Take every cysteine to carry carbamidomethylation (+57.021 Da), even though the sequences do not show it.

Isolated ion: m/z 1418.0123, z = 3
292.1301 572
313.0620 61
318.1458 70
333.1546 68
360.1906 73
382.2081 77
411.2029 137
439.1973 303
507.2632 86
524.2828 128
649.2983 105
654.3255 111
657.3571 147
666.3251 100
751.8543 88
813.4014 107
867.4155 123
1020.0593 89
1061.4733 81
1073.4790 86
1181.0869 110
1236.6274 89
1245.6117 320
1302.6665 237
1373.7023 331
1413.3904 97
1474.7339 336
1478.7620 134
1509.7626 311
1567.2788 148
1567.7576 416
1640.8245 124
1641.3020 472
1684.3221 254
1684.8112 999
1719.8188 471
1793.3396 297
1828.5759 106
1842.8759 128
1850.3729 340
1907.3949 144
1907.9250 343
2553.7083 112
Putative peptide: GYAFINFASFDASDAAIEAMN(deam)GQYLCNRPITVSYAFKK
Confidence: weak, 60%
Next best: GYAFINFASFDASDAAIEAMNGQYLCN(deam)RPITVSYAFKK, very weak, 15%; GYAFINFASFDASDAAIEAMNGQ(deam)YLCNRPITVSYAFKK, very weak, 10%
Organism: Homo sapiens
Peak identities for the leading candidate:
292.1301 572 b3
313.0620 61 unassigned
318.1458 70 unassigned
333.1546 68 unassigned
360.1906 73 unassigned
382.2081 77 unassigned
411.2029 137 a4
439.1973 303 b4
507.2632 86 unassigned
524.2828 128 unassigned
649.2983 105 b6-NH3
654.3255 111 unassigned
657.3571 147 unassigned
666.3251 100 b6
751.8543 88 unassigned
813.4014 107 b7
867.4155 123 b8-NH3
1020.0593 89 unassigned
1061.4733 81 unassigned
1073.4790 86 unassigned
1181.0869 110 unassigned
1236.6274 89 unassigned
1245.6117 320 unassigned
1302.6665 237 y22++
1373.7023 331 y24++
1413.3904 97 unassigned
1474.7339 336 y26++
1478.7620 134 unassigned
1509.7626 311 unassigned
1567.2788 148 unassigned
1567.7576 416 y28++
1640.8245 124 unassigned
1641.3020 472 y29++
1684.3221 254 unassigned
1684.8112 999 y30++
1719.8188 471 unassigned
1793.3396 297 unassigned
1828.5759 106 unassigned
1842.8759 128 unassigned
1850.3729 340 unassigned
1907.3949 144 y34++
1907.9250 343 unassigned
2553.7083 112 unassigned

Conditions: Organism: Homo sapiens. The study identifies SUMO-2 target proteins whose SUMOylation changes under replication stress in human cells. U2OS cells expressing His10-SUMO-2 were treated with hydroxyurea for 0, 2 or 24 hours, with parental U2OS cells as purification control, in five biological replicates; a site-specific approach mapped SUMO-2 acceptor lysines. Sample details: strain: U2OS; treatment: untreated; time: 0 h; extract: His10-SUMO-2 conjugate purification (denaturing). Enzyme: trypsin. The technique used to fragment the peptides was HCD.